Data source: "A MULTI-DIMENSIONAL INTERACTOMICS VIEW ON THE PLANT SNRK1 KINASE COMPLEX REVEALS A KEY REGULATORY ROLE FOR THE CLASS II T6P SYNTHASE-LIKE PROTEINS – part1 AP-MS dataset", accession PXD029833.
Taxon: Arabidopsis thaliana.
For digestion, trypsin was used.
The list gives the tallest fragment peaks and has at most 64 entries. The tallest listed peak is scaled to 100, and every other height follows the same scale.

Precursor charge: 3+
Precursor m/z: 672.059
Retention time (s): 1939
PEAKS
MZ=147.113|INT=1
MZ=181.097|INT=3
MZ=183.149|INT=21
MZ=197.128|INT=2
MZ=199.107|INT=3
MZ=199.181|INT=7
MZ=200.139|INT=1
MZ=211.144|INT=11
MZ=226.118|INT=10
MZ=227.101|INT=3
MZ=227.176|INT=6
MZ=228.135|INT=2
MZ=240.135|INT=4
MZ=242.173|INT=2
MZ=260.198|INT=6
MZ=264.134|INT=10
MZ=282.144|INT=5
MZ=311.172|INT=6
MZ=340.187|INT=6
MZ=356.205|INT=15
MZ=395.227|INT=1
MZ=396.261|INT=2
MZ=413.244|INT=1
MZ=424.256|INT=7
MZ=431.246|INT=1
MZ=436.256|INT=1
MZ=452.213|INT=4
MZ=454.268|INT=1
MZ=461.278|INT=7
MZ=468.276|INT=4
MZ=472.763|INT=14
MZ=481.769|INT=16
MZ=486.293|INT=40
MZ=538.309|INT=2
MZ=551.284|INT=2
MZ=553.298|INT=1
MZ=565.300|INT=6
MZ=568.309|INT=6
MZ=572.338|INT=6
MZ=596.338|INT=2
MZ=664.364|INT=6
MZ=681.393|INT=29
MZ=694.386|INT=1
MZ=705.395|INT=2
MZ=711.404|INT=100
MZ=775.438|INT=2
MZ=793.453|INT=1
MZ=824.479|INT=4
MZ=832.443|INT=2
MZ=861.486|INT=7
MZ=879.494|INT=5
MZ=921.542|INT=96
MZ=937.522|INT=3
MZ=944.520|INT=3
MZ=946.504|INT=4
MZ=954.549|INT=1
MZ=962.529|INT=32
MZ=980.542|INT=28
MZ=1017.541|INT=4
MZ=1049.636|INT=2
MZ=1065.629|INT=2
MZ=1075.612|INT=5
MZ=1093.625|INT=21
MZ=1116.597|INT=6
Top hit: KEPVNLPTTIPIPQPELK [99%]
Modified residues: none; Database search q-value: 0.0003; Measured neutral mass: 2013.155 Da; Order taken from the database: K1-V4, P7-T8, P11-I12, P13-Q14, P15-E16
Annotated peaks: y6 711.404, y8 921.542, y4 486.293, b9-H2O 962.529, b6 681.393, b9 980.542, int(LP-CO) 183.149, b10 1093.625, b9-H2O²⁺ 481.769, y6²⁺ 356.205, int(LP) 211.144, int(PQ) 226.118, b8-H2O 861.486, y8²⁺ 461.278, int(PVNL) 424.256, b6-NH3 664.364, int(PEL) 340.187, b5 568.309, int(PVN) 311.172, y2 260.198, int(PQPEL) 565.300, b10-H2O 1075.612, b8 879.494, int(PQPE) 452.213, b2-H2O 240.135, int(PT-H2O) 181.097, int(PT) 199.107, int(EP) 227.101, int(NL) 228.135, int(PV) 197.128, b10-H2O²⁺ 538.309, b5-NH3 551.284, y5-H2O 596.338, a10 1065.629, b4-H2O 436.256, y1 147.113, b8-H2O²⁺ 431.246, int(NL-CO) 200.139, b4 454.268